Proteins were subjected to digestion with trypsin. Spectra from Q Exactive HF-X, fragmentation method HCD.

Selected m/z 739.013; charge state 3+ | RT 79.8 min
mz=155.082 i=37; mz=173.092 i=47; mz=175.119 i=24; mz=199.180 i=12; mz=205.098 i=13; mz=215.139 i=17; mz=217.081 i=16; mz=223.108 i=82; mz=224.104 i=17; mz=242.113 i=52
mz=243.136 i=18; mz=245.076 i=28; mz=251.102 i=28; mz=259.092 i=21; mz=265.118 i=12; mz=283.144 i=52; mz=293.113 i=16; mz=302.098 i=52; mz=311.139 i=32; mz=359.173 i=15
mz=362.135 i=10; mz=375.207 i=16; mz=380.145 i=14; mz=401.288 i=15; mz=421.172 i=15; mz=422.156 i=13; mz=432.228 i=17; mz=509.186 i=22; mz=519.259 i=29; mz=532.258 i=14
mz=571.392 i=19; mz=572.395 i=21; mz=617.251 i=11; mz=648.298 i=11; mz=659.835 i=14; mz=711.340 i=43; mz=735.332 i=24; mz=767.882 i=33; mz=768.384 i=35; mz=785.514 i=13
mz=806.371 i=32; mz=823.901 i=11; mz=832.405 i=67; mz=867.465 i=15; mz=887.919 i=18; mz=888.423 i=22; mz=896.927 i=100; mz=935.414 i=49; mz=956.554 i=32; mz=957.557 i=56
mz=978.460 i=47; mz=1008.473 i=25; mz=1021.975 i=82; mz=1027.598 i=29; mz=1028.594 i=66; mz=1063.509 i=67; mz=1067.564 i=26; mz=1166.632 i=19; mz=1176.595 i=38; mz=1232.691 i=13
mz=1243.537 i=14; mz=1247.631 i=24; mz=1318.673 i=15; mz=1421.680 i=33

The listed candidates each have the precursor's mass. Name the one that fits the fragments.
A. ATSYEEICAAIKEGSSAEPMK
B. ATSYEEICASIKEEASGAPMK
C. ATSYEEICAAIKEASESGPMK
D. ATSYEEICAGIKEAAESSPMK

ATSYEEICAAIKEASESGPMK, choice C. The b and y ion matches total 17 for A, 12 for B, 21 for C and 12 for D.

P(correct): 0.99
Annotated peaks:
155.082 b2-H2O
173.092 b2
215.139 internal EI-CO
217.081 internal SE
223.108 internal SY-CO
242.113 b3-H2O
243.136 internal EI
251.102 internal SY
259.092 internal EE
265.118 internal YE-CO
293.113 internal YE
359.173 internal ICAA
362.135 internal SYE-H2O
375.207 y3
380.145 internal SYE
422.156 internal YEE
432.228 y4
509.186 internal SYEE
519.259 y5
532.258 y10++
648.298 y6
659.835 y13++
711.340 y14++
735.332 y7
767.882 y15++
768.384 y15++ M+1
806.371 y8
832.405 y16++
887.919 y17-H2O++
888.423 y17-H2O++ M+1
896.927 y17++
935.414 y9
978.460 y18++
1021.975 y19++
1063.509 y10
1176.595 y11
1247.631 y12
1318.673 y13
1421.680 y14